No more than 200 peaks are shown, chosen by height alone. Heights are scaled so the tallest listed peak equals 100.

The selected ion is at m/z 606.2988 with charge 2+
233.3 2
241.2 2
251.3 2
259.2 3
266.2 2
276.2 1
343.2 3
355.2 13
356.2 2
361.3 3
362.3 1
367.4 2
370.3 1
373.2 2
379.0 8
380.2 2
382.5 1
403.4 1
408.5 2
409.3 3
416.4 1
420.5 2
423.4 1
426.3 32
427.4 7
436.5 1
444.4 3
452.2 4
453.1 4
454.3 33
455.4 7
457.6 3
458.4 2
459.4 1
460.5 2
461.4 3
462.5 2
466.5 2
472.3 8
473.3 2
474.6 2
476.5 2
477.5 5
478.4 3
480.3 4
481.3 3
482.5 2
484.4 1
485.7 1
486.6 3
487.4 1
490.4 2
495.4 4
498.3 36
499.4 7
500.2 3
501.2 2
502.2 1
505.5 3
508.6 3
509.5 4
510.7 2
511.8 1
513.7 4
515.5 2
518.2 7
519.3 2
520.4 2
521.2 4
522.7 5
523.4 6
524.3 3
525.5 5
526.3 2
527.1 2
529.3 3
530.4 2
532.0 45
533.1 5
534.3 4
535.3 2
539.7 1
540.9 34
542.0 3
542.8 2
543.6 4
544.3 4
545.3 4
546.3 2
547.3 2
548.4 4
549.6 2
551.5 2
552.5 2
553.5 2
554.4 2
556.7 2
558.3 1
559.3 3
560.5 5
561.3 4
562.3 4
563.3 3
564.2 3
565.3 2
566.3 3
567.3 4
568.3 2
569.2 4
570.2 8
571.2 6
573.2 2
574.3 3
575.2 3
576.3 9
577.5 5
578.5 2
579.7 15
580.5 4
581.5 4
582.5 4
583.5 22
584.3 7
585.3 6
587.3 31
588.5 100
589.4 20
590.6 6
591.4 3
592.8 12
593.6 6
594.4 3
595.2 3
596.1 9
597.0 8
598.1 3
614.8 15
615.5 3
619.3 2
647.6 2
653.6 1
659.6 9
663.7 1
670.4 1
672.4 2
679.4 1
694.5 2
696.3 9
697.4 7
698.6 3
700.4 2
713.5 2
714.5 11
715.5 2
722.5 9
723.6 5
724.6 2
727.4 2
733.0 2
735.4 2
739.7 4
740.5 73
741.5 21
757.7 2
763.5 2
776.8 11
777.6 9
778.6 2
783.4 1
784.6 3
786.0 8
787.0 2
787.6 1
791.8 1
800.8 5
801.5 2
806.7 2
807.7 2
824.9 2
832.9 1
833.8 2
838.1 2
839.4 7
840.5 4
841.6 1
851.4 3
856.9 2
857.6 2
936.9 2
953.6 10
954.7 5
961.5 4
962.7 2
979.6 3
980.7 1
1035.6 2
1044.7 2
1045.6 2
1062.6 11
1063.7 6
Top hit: EENVEIHQTL
Conf.: very strong
Chemical formula: C51H82N14O20; Mass error: +0.1 ppm; Intensity explained: 32%; Bonds covered: 7 of 9; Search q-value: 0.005; Observed mass: 1210.583 Da; Residues whose order the peaks leave open: E5-I6
Peak annotations:
b2-H2O: 241.2
b2: 259.2
b3-H2O: 355.2
y3: 361.3
b3: 373.2
b7^2: 426.3
b4-H2O: 454.3
b4: 472.3
b4+i: 473.3
y4: 498.3
y4+i: 499.4
b9^2: 540.9
b5-H2O: 583.5
b6-H2O: 696.3
b6: 714.5
b6+i: 715.5
y6-H2O: 722.5
y6: 740.5
y6+i: 741.5
b7: 851.4
y8: 953.6
y8+i: 954.7
b8-H2O: 961.5
b8-H2O+i: 962.7
b8: 979.6
b8+i: 980.7
b9-H2O: 1062.6

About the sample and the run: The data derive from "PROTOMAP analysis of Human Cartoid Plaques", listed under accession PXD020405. Sample species: Homo sapiens. The sample: material: carotid atherosclerotic plaque tissue; clinical group: carotid atherosclerosis; method: SDS-PAGE in-gel tryptic digest, label-free LC-MS/MS; fraction: gel band 14. Proteins were subjected to digestion with trypsin. Frag. method: CID. The fragment scans are low resolution (about ±0.5 m/z).